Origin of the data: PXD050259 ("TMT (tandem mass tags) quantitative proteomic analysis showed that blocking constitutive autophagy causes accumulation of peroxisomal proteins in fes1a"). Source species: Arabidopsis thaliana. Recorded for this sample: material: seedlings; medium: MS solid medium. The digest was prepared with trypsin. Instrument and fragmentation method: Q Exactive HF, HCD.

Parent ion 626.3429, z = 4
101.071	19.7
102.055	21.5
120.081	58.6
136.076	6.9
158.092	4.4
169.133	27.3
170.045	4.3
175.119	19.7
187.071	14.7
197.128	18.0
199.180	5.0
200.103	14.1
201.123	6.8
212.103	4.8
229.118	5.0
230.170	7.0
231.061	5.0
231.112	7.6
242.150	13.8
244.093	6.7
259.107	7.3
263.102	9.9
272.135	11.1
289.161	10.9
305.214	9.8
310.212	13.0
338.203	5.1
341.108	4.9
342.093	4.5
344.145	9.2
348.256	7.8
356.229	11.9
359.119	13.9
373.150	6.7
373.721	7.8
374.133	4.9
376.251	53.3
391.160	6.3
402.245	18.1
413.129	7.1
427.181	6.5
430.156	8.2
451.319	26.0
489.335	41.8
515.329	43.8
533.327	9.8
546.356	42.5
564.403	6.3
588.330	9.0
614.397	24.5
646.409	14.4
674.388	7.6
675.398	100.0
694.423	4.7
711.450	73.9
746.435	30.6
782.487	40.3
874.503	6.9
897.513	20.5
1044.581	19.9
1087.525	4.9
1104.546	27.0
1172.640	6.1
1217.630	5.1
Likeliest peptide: [+304.2071]-ALGEAQDDILQFDAPVLINR (high)
Mods: a TMTpro tag on the N-terminus | Molecular formula: C105[13C]7H181N27[15N]2O35 | Theoretical neutral mass: 2501.3450 Da | Measured neutral mass: 2501.342 Da | Order not fixed by the main ion series: Q6-D8
Fragment ions: immonium Q at 101.07, immonium E at 102.06, immonium F at 120.08, y_1-NH3 at 158.09, internal PV-CO at 169.13, y_1 at 175.12, internal GE at 187.07, internal PV at 197.13, internal AQ at 200.10, internal DI-CO at 201.12, internal DI at 229.12, internal DD at 231.06, internal LQ at 242.15, internal QD at 244.09, internal FD at 263.10, y_2-NH3 at 272.14, y_2 at 289.16, cleaved tag at 305.21, internal PVL at 310.21, internal DDI at 344.15, a_1 at 348.26, y_6++ at 356.23, internal QDD at 359.12, b_1 at 376.25, internal QFD at 391.16, y_3 at 402.25, internal AQDD at 430.16, b_2 at 489.34, y_4 at 515.33, b_3 at 546.36, y_5 at 614.40, b_4 at 675.40, y_6-NH3 at 694.42, y_6 at 711.45, b_5 at 746.44, y_7 at 782.49, y_8 at 897.51, y_9 at 1044.58, b_8-NH3 at 1087.53, b_8 at 1104.55, y_10 at 1172.64, b_9 at 1217.63